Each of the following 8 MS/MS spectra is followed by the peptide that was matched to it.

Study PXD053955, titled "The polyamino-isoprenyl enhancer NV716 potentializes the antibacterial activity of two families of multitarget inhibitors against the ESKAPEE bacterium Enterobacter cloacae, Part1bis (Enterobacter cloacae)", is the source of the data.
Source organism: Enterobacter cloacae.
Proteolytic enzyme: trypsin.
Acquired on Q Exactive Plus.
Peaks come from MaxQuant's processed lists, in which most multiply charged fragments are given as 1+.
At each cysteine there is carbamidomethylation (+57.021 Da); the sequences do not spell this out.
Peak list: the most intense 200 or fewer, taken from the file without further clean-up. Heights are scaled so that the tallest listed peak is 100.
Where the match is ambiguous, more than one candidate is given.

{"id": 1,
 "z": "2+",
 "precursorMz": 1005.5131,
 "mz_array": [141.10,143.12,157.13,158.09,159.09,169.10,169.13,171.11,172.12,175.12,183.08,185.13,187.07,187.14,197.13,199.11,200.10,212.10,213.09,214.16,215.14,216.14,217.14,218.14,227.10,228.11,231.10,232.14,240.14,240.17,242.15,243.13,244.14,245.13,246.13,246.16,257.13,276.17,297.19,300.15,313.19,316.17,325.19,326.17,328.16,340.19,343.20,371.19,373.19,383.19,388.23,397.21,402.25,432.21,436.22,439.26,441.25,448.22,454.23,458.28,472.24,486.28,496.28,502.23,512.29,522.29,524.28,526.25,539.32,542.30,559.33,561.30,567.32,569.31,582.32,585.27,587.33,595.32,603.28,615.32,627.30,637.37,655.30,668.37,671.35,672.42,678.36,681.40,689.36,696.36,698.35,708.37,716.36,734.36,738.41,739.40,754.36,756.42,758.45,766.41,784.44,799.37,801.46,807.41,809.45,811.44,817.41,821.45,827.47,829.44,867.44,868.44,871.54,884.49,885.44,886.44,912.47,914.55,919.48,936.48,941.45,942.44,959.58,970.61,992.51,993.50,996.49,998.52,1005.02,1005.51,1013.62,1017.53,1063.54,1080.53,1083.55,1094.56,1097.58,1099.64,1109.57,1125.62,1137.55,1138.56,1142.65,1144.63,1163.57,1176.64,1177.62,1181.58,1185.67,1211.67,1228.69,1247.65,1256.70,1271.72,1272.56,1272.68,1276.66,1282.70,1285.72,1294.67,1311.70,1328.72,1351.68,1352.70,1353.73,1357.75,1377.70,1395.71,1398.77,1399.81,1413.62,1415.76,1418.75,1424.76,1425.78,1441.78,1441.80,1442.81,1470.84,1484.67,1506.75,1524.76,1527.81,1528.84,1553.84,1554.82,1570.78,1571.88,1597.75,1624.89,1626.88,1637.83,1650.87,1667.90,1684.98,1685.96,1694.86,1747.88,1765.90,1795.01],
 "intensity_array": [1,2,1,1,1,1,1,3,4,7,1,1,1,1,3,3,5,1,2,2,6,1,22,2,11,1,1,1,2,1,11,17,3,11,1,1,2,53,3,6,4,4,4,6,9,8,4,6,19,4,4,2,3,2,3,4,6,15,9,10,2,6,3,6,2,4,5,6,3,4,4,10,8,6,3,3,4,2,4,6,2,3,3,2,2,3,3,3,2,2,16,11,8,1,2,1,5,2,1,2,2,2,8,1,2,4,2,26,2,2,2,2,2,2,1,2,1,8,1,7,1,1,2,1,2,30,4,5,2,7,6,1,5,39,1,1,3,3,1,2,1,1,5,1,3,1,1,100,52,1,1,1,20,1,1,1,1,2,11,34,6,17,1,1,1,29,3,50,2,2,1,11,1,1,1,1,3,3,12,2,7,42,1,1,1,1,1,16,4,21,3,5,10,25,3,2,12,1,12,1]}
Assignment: MIAGLETITSGDLFIGDTR
P(correct): 99%
Share of listed intensity explained: 51%; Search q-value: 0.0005
Fragment ions: 143.12 int. GL-CO, 157.13 int. IA-CO, 158.09 y1-NH3, 171.11 int. GL, 175.12 y1, 185.13 int. IA, 187.14 int. TI-CO, 197.13 int. TI-H2O, 213.09 int. ET-H2O, 215.14 int. TI, 216.14 int. TI iso1, 217.14 a2, 218.14 a2 iso1, 231.10 int. ET, 242.15 int. IAG, 243.13 int. LE, 244.14 int. LE iso1, 245.13 b2, 246.13 b2 iso1, 276.17 y2, 300.15 int. GLE, 316.17 b3, 371.19 int. AGLE, 373.19 b4, 448.22 y4, 458.28 a5, 486.28 b5, 561.30 y5, 587.33 a6, 615.32 b6, 689.36 y13-H2O^2+, 708.37 y6, 716.36 b7, 811.44 b8-H2O, 821.45 y7, 936.48 y8, 993.50 y9, 1017.53 b10, 1080.53 y10, 1163.57 y11-H2O, 1181.58 y11, 1276.66 y12-H2O, 1294.67 y12, 1377.70 y13-H2O, 1395.71 y13, 1506.75 y14-H2O, 1524.76 y14, 1637.83 y15, 1694.86 y16, 1747.88 y17-H2O, 1765.90 y17

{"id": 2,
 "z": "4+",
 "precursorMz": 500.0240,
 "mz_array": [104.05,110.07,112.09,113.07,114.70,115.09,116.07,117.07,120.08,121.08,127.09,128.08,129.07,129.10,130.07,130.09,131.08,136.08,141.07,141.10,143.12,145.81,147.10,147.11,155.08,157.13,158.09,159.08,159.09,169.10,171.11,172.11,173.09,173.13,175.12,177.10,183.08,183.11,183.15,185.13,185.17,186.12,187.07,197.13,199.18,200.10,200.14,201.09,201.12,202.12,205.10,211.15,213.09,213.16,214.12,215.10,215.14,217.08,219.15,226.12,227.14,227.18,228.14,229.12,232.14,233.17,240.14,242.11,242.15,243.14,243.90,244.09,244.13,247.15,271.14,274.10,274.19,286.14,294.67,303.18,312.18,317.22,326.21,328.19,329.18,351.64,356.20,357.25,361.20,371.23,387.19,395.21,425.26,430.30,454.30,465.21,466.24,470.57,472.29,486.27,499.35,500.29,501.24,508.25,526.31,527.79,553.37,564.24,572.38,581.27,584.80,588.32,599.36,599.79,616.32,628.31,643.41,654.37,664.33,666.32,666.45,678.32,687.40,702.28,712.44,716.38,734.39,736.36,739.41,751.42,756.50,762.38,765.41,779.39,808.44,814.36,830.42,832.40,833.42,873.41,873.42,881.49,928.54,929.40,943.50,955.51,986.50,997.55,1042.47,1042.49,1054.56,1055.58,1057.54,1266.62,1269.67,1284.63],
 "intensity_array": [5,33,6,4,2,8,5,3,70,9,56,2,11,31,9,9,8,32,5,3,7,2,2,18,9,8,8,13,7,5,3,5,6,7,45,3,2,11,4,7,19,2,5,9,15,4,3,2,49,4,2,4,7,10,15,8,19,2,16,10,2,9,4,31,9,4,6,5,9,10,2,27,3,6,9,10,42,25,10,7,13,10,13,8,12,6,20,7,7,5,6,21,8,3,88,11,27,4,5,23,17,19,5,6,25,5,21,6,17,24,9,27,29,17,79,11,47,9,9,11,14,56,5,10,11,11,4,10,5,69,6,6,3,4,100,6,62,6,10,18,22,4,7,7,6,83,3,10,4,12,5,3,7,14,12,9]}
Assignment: QRAPYVDIVFGPQTLHR
P(correct): 99%
Share of listed intensity explained: 32%; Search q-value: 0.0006
Fragment ions: 110.07 Imm-H, 112.09 Imm-R-NH3, 120.08 Imm-F, 121.08 Imm-F iso1, 136.08 Imm-Y, 158.09 y1-NH3, 175.12 y1, 227.14 b4^2+, 312.18 y2, 328.19 int. VDI, 356.20 b3, 425.26 y3, 526.31 y4, 527.79 y9^2+, 588.32 a5, 616.32 b5, 654.37 y5, 734.39 y6-NH3, 751.42 y6, 808.44 y7, 830.42 b7, 943.50 b8, 955.51 y8

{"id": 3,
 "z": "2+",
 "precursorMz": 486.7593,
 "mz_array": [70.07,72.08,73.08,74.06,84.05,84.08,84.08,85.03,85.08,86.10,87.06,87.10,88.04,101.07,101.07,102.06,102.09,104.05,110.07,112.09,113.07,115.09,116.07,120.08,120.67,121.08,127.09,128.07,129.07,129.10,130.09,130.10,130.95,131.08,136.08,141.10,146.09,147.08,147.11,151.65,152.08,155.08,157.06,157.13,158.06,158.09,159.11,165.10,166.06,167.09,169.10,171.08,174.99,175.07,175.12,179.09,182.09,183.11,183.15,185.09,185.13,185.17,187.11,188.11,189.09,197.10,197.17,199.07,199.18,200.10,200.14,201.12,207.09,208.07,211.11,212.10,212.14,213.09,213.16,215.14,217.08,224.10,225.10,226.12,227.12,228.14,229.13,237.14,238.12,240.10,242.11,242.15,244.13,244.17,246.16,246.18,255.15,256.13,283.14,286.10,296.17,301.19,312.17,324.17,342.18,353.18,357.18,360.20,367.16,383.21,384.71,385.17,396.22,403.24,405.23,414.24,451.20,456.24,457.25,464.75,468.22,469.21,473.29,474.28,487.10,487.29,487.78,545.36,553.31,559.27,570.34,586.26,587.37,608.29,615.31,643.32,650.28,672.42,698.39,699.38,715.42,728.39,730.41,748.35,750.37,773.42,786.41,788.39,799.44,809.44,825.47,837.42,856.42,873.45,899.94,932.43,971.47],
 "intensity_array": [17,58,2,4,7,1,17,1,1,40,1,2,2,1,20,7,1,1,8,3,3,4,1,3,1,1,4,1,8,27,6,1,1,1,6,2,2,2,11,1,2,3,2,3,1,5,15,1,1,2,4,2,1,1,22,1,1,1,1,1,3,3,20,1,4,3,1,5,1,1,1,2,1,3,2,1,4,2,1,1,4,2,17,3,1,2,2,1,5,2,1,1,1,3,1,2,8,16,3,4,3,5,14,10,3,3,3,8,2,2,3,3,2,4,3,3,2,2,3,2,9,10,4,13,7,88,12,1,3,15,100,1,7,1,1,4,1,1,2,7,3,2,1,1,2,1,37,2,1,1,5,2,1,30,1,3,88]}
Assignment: VSSEPIGQR
P(correct): 99%
Share of listed intensity explained: 42%; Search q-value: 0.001
Fragment ions: 70.07 Imm-P, 72.08 Imm-V, 73.08 Imm-V iso1, 84.05 Imm-E-H2O, 86.10 Imm-L/I, 87.10 Imm-L/I iso1, 101.07 Imm-Q, 102.06 Imm-E, 112.09 Imm-R-NH3, 147.08 int. SS-CO, 157.06 int. SS-H2O, 158.09 y1-NH3, 159.11 a2, 169.10 b2-H2O, 175.07 int. SS, 175.12 y1, 187.11 b2, 188.11 b2 iso1, 189.09 int. SE-CO, 199.07 int. SE-H2O, 217.08 int. SE, 360.20 y3, 384.71 y7-H2O^2+, 385.17 b4-H2O, 396.22 int. PIGQ, 473.29 y4, 553.31 y5-NH3, 570.34 y5, 699.38 y6, 786.41 y7, 856.42 y8-NH3, 873.45 y8

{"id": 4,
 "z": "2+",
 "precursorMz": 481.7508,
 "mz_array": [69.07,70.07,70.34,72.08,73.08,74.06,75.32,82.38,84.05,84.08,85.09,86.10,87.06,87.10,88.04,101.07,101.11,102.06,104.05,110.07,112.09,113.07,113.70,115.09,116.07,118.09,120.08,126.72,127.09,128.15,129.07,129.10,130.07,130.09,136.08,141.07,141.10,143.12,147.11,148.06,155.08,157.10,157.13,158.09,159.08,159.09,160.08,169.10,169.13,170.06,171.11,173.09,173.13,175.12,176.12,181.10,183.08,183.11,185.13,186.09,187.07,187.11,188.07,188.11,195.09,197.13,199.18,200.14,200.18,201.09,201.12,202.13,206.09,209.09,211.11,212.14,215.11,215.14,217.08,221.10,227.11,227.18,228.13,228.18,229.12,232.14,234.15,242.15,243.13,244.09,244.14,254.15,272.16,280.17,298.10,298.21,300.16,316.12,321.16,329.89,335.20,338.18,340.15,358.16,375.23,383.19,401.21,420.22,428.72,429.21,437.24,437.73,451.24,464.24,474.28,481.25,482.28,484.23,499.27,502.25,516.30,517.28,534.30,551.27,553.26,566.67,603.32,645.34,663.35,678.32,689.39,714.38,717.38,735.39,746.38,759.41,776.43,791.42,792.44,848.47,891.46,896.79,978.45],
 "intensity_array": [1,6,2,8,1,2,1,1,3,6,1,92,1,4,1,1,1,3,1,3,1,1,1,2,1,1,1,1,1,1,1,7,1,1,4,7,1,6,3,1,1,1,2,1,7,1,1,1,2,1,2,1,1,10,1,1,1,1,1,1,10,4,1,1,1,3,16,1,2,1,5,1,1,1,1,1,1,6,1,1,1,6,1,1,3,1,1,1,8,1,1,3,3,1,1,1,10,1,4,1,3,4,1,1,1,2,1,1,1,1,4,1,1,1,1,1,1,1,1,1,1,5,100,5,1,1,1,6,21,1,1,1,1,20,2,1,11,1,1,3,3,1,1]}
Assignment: ADLEPVYR
P(correct): 99%
Share of listed intensity explained: 69%; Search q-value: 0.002
Fragment ions: 70.07 Imm-P, 72.08 Imm-V, 73.08 Imm-V iso1, 84.05 Imm-E-H2O, 86.10 Imm-L/I, 87.10 Imm-L/I iso1, 88.04 Imm-D, 102.06 Imm-E, 112.09 Imm-R-NH3, 136.08 Imm-Y, 158.09 y1-NH3, 159.08 a2, 160.08 a2 iso1, 169.13 int. PV-CO, 175.12 y1, 176.12 y1 iso1, 187.07 b2, 188.07 b2 iso1, 197.13 int. PV, 201.12 int. DL-CO, 202.13 int. DL-CO iso1, 215.14 int. LE-CO, 229.12 int. DL, 243.13 int. LE, 244.14 int. LE iso1, 272.16 a3, 300.16 b3, 321.16 y2-NH3, 338.18 y2, 340.15 int. DLE-H2O, 358.16 int. DLE, 420.22 y3-NH3, 516.30 y4-H2O, 517.28 y4-NH3, 534.30 y4, 645.34 y5-H2O, 663.35 y5, 776.43 y6, 891.46 y7

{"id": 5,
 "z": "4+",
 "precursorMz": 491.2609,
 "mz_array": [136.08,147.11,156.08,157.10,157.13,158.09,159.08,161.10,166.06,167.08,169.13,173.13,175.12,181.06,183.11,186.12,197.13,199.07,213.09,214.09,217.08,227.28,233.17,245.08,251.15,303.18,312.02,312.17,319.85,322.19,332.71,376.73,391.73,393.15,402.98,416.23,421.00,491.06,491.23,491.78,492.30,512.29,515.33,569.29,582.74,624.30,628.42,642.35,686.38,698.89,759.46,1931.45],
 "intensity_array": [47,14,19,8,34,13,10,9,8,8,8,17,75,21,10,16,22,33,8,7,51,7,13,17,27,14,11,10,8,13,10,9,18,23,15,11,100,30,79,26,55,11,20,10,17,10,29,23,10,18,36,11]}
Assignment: DEALHLTGTQHMLNLLR
P(correct): 90%
Share of listed intensity explained: 26%; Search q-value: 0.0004
Fragment ions: 158.09 y1-NH3, 175.12 y1, 217.08 a2, 245.08 b2, 322.19 int. ALH, 515.33 y4, 628.42 y5, 642.35 y11^2+, 698.89 y12^2+, 759.46 y6

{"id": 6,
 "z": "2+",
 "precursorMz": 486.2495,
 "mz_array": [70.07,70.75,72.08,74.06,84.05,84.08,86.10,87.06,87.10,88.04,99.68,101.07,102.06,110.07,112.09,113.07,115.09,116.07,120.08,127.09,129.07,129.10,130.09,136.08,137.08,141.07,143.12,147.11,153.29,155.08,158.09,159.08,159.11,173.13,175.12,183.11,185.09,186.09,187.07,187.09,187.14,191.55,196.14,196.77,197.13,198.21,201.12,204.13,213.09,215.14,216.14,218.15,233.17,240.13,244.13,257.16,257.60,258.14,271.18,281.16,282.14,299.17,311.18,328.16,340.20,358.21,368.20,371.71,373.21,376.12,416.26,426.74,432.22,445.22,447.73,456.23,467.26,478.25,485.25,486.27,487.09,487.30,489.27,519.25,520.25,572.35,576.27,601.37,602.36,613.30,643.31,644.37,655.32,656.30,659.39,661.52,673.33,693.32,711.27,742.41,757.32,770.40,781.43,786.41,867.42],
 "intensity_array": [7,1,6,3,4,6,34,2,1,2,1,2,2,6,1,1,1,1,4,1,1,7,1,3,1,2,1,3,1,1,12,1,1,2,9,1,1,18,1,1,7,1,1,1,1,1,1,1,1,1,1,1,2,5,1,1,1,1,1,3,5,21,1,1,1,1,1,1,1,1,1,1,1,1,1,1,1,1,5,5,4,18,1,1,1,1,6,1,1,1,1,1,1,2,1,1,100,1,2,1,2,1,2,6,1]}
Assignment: NALPGSAGER
P(correct): 90%
Share of listed intensity explained: 64%; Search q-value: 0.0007
Fragment ions: 70.07 Imm-P, 84.05 Imm-E-H2O, 86.10 Imm-L/I, 87.06 a1, 87.10 Imm-L/I iso1, 101.07 int. AG-CO, 102.06 Imm-E, 112.09 Imm-R-NH3, 127.09 int. PG-CO, 129.07 int. AG, 141.07 int. SA-H2O, 155.08 int. PG, 158.09 a2, 159.08 int. SA, 175.12 y1, 186.09 b2, 187.07 int. GE, 187.09 b2 iso1, 271.18 a3, 281.16 b3-H2O, 282.14 b3-NH3, 299.17 b3, 328.16 y7-H2O^2+, 432.22 y4, 519.25 y5, 576.27 y6, 655.32 y7-H2O, 656.30 y7-NH3, 673.33 y7, 786.41 y8

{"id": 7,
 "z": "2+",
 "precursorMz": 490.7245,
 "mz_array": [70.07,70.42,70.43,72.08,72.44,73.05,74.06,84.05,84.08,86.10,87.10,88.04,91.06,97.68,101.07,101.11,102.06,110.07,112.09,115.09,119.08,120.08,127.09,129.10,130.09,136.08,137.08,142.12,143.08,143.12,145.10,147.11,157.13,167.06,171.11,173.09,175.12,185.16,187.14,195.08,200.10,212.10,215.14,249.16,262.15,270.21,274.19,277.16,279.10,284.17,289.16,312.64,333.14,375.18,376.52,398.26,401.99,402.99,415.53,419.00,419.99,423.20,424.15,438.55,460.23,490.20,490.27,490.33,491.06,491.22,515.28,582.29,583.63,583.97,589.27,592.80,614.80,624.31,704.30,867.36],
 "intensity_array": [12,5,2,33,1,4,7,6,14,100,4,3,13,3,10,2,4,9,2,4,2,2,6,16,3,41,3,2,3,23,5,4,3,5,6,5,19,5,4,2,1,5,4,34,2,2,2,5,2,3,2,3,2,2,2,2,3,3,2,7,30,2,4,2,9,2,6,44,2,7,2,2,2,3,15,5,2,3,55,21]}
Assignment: LYDENGNR
P(correct): 99%
Share of listed intensity explained: 46%; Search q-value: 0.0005
Fragment ions: 84.05 Imm-E-H2O, 86.10 Imm-L/I, 87.10 Imm-L/I iso1, 88.04 Imm-D, 102.06 Imm-E, 112.09 Imm-R-NH3, 136.08 Imm-Y, 137.08 Imm-Y iso1, 175.12 y1, 249.16 a2, 277.16 b2, 279.10 int. YD, 289.16 y2, 460.23 y4, 589.27 y5, 704.30 y6, 867.36 y7

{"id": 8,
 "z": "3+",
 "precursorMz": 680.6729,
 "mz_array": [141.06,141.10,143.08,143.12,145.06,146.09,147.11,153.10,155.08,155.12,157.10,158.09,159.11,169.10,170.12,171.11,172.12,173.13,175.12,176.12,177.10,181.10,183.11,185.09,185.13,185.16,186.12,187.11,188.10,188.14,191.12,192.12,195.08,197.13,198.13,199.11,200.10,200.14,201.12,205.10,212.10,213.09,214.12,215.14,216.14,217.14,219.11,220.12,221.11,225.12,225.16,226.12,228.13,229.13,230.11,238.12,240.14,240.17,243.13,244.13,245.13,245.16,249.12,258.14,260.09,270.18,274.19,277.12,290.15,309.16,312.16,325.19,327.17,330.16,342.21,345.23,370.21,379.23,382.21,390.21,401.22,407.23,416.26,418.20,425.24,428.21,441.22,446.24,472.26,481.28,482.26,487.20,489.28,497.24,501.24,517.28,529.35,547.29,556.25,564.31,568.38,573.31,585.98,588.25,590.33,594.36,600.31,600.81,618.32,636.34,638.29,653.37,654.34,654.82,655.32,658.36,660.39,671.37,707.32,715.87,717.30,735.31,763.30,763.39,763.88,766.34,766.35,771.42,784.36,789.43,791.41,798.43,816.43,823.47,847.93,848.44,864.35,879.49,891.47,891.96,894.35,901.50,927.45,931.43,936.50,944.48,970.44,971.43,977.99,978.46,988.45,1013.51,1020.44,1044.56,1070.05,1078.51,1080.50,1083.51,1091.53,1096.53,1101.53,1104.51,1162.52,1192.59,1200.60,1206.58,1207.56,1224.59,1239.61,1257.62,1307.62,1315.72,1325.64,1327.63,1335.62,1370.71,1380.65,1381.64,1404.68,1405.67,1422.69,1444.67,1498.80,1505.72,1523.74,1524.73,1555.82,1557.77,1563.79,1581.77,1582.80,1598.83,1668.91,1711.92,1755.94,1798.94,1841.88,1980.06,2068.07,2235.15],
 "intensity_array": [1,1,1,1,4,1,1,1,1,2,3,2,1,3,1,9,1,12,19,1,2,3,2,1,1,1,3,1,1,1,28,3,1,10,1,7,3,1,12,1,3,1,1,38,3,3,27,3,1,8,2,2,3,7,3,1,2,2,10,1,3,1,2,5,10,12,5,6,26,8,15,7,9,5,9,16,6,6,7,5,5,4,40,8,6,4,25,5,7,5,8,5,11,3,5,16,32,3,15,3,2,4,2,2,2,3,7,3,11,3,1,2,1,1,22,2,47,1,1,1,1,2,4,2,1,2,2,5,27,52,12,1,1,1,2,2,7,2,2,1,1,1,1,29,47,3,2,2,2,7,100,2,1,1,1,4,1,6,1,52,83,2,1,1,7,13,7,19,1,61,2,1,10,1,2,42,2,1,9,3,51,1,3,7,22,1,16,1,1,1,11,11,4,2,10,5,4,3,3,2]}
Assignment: AFAAGVTPTQCFEMLAAVR
P(correct): 99%
Share of listed intensity explained: 45%; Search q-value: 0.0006
Fragment ions: 143.08 int. AA, 143.12 int. AV-CO, 157.10 int. GV, 158.09 y1-NH3, 171.11 int. AV, 172.12 int. AV iso1, 173.13 int. VT-CO, 175.12 y1, 176.12 y1 iso1, 181.10 int. TP-H2O, 183.11 int. VT-H2O, 185.13 int. LA, 191.12 a2, 192.12 a2 iso1, 199.11 int. TP, 200.10 int. AAG, 201.12 int. VT, 212.10 int. TQ-H2O, 219.11 b2, 220.12 b2 iso1, 228.13 int. AGV, 230.11 int. TQ, 240.14 int. GVT-H2O, 249.12 int. FE-CO, 258.14 int. GVT, 274.19 y2, 277.12 int. FE, 290.15 b3, 309.16 int. PTQ-H2O, 327.17 int. PTQ, 345.23 y3, 390.21 a5, 416.26 y4, 418.20 b5, 428.21 int. TPTQ, 487.20 int. PTQC, 489.28 a6, 517.28 b6, 529.35 y5, 590.33 a7, 600.31 b7-H2O, 618.32 b7, 660.39 y6, 763.30 int. PTQCFE, 771.42 y7-H2O, 789.43 y7, 816.43 b9, 927.45 b10-NH3, 936.50 y8, 944.48 b10, 1096.53 y9, 1104.51 b11, 1206.58 y10-H2O, 1207.56 y10-NH3, 1224.59 y10, 1307.62 y11-H2O, 1325.64 y11, 1404.68 y12-H2O, 1422.69 y12, 1505.72 y13-H2O, 1523.74 y13